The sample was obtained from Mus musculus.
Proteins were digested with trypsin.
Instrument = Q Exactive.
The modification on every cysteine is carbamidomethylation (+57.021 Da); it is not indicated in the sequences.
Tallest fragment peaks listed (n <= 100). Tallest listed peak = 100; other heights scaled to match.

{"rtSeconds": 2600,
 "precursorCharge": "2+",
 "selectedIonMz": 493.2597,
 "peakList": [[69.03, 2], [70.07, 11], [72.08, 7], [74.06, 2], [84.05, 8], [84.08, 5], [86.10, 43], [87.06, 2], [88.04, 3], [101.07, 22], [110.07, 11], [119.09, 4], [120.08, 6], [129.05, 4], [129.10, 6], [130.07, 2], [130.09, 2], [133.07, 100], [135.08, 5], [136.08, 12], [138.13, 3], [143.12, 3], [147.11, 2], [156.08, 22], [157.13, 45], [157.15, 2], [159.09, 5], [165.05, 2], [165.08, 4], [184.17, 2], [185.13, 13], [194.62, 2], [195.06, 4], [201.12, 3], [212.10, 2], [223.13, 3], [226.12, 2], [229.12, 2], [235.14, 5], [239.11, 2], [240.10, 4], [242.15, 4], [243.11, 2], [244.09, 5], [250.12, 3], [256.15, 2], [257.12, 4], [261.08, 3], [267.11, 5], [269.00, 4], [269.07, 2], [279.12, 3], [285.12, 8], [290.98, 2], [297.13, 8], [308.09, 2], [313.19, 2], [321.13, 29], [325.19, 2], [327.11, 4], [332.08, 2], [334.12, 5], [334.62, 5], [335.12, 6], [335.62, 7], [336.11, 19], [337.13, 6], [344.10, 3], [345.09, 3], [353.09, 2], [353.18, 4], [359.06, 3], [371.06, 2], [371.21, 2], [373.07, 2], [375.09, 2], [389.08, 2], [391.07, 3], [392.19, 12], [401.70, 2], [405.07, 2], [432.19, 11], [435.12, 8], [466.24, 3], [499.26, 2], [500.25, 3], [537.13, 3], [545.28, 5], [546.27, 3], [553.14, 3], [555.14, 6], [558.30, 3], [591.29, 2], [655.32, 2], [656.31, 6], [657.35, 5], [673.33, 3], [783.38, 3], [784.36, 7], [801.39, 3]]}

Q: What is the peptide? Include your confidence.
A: ALQQIFEH
Conf.: confident, 99%

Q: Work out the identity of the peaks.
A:
157.13	a2
86.10	L/I immonium
101.07	Q immonium
156.08	y1
185.13	b2
392.19	y6-H2O^2+
110.07	H immonium
432.19	y3
84.05	E-H2O immonium
285.12	y2
784.36	y6-NH3
656.31	y5-NH3
120.08	F immonium
545.28	y4
267.11	y2-H2O
673.33	y5
783.38	y6-H2O
801.39	y6
313.19	b3
655.32	y5-H2O